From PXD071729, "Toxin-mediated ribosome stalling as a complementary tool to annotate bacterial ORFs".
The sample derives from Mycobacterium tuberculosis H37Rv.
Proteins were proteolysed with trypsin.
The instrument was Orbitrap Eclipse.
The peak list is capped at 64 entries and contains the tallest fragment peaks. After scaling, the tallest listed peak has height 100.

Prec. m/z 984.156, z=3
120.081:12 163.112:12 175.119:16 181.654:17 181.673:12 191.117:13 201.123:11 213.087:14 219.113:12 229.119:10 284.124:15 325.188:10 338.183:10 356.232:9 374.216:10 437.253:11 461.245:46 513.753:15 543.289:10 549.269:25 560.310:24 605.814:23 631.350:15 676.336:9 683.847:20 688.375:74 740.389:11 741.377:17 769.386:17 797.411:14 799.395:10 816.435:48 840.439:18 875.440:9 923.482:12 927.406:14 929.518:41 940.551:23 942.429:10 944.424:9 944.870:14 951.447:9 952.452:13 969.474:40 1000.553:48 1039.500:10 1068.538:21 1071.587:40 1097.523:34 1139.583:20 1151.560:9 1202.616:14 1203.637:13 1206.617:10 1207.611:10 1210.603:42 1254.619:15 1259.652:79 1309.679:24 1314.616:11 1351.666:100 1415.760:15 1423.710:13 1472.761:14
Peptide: AFIEVAGPDDEIGLTAPDAVEVNW(+3.99)VYR - very likely
Mods: oxidation to kynurenine on W24
Share of listed intensity explained: 40%
Bond coverage: 16 of 26
From protein: Uncharacterized protein Rv2895c (Rv2895c, P9WL31)
Protein positions: 164-190
Observed mass: 2949.446 Da
Peak assignments: 175.119 (y1), 338.183 (y2), 437.253 (y3), 741.377 (y5), 840.439 (y6), 969.474 (y7), 1068.538 (y8), 1139.583 (y9), 1254.619 (y10), 1351.666 (y11), 676.336 (y11^2), 219.113 (b2), 461.245 (b4), 560.310 (b5), 631.350 (b6), 688.375 (b7), 1314.616 (b13), 952.452 (y7-17), 1151.560 (y21-18^2), 191.117 (a2), 284.124 (APD internal), 325.188 (VAGP internal), 120.081 (imm. F)